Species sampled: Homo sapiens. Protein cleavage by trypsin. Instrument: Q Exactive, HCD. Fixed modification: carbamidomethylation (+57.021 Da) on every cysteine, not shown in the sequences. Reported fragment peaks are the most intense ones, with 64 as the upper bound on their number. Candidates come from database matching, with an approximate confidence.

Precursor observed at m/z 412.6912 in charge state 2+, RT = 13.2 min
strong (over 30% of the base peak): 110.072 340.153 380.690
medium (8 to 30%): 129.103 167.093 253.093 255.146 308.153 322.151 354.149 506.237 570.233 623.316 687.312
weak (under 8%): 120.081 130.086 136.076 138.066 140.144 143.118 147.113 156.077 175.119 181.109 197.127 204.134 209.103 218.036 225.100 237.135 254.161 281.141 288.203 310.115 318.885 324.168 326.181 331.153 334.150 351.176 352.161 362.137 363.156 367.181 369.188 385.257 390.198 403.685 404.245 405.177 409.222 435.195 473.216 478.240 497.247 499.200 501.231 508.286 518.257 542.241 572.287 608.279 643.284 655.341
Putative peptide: HDVM[Oxidation]AHV
Estimated probability: 99%
Elemental formula: C34H53N11O11S
Calculated monoisotopic mass: 823.3647 Da
Mass error: +3.8 ppm
Cleavages seen: 6 of 6
Neutral mass: 823.368 Da
Peptide ends: one end was not made by the enzyme
Residues whose order the peaks leave open: none
Fragment matches: 255.146 [y2] | 326.181 [y3] | 473.216 [y4] | 572.287 [y5] | 687.312 [y6] | 253.093 [b2] | 352.161 [b3] | 499.200 [b4] | 570.233 [b5] | 354.149 [b6(2+)] | 237.135 [y2-H2O] | 409.222 [y4-CH4SO] | 508.286 [y5-CH4SO] | 623.316 [y6-CH4SO] | 334.150 [b3-H2O] | 435.195 [b4-CH4SO] | 506.237 [b5-CH4SO] | 225.100 [a2] | 324.168 [a3] | 542.241 [a5] | 380.690 [precursor-CH4SO(2+)] | 403.685 [precursor-H2O(2+)] | 181.109 [internal AH-CO] | 209.103 [internal AH] | 362.137 [internal DVM[Oxidation]] | 110.072 [immonium H]